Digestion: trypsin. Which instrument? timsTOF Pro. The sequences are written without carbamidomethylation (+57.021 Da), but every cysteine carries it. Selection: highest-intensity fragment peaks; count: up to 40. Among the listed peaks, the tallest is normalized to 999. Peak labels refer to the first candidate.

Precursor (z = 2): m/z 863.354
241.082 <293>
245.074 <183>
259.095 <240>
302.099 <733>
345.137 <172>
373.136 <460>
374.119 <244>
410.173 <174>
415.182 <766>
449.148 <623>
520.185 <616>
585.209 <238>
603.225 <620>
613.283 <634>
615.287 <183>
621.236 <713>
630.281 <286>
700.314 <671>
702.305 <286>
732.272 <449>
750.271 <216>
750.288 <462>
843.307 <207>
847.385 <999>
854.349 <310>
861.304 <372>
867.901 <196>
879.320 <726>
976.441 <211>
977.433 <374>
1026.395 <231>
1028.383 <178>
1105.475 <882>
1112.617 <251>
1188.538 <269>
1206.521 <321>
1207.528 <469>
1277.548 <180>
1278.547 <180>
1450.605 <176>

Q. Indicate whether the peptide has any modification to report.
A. No, there is none to report.

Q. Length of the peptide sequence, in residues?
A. 16 residues long.

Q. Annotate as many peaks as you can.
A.
- 259.095: y2-H2O
- 302.099: EGD internal
- 373.136: AGDE internal
- 374.119: y3-H2O
- 415.182: b4
- 449.148: y4
- 520.185: y5
- 603.225: y6-H2O
- 613.283: b6
- 621.236: y6
- 700.314: b7
- 732.272: y7-H2O
- 750.271: y7
- 847.385: b8
- 854.349: precursor-H2O²⁺
- 861.304: y8-H2O
- 879.320: y8
- 976.441: b9
- 1026.395: y9
- 1105.475: b10
- 1206.521: b11
- 1207.528: b11 iso1
- 1277.548: b12
- 1278.547: b12 iso1

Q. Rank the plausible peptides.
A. LEGDPTSFEETAGDEE (prob. 99%)

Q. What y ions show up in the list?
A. y4, y5, y6, y7, y8 and y9.